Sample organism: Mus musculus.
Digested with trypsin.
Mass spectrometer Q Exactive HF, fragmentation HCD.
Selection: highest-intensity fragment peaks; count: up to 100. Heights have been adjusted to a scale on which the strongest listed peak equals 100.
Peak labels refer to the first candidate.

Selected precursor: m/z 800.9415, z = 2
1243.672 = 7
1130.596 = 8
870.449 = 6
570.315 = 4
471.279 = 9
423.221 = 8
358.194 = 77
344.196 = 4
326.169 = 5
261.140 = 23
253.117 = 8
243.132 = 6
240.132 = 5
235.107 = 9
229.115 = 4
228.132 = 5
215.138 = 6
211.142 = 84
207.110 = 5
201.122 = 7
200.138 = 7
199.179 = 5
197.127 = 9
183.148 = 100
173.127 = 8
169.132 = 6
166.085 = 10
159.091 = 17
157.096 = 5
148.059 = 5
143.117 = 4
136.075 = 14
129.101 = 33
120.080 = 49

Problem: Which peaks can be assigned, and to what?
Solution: 148.059 y1, 261.140 y2, 358.194 y3, 471.279 y4, 200.138 b2, 570.315 b6, 870.449 b8, 1130.596 b10, 1243.672 b11, 243.132 y2-H2O, 120.080 Imm-F, 159.091 Imm-W

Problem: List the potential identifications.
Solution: AKAEGLWNLFLPLE - very high

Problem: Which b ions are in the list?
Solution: b2, b6, b8, b10 and b11.

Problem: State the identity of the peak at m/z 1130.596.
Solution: The signal at m/z 1130.596 is annotated b10: the first 10 residues (AKAEGLWNLF), charge 1+.

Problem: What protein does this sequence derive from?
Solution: Acyl-CoA dehydrogenase family member 10 (Acad10, Q8K370), residues 708 to 721 (shared; other genes: 1).

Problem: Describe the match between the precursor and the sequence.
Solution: Since the calculated m/z is 800.9403, the error works out to +1.5 ppm.